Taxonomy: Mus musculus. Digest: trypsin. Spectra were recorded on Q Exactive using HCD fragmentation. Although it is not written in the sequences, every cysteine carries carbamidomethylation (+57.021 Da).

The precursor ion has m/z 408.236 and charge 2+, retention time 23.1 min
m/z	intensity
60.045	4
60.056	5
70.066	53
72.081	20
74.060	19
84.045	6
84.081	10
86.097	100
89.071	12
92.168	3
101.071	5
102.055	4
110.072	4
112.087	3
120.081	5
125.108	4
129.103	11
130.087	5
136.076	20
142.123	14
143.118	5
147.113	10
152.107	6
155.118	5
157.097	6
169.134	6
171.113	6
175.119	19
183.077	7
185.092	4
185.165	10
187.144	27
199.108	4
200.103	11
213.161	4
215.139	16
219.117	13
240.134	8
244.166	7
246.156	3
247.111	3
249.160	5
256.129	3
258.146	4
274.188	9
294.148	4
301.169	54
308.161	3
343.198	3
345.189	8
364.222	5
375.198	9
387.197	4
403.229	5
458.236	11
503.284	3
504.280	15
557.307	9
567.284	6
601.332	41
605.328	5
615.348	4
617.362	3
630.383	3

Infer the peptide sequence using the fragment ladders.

The 2+ precursor at m/z 408.236 corresponds to a neutral mass of 814.457 Da.

y ladder, starting at 19.018 for water plus a proton, read from the C-terminus:
y1 175.119: +156.101 = R
y2 274.188: +99.069 = V
y3 403.229: +129.041 = E
y4 504.280: +101.051 = T
y5 601.332: +97.052 = P
Final y -> MH+: 214.13 = possibly L/I + T

Putting the steps together: (214.13 Da)PTEVR. This is not a full sequence.

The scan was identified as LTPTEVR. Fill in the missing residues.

The gap of 214.13 is LT, calculated 214.132.
Total: 814.455 Da calculated, 814.457 Da from the precursor.

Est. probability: 0.95
Assignments: 175.119 [y(1)] | 274.188 [y(2)] | 403.229 [y(3)] | 504.280 [y(4)] | 601.332 [y(5)] | 301.169 [y(5)²⁺] | 215.139 [b(2)] | 187.144 [a(2)] | 171.113 [internal-TP-CO] | 199.108 [internal-TP] | 70.066 [Imm-P] | 72.081 [Imm-V] | 74.060 [Imm-T] | 84.045 [Imm-E-H2O] | 86.097 [Imm-L/I] | 102.055 [Imm-E] | 112.087 [Imm-R-NH3]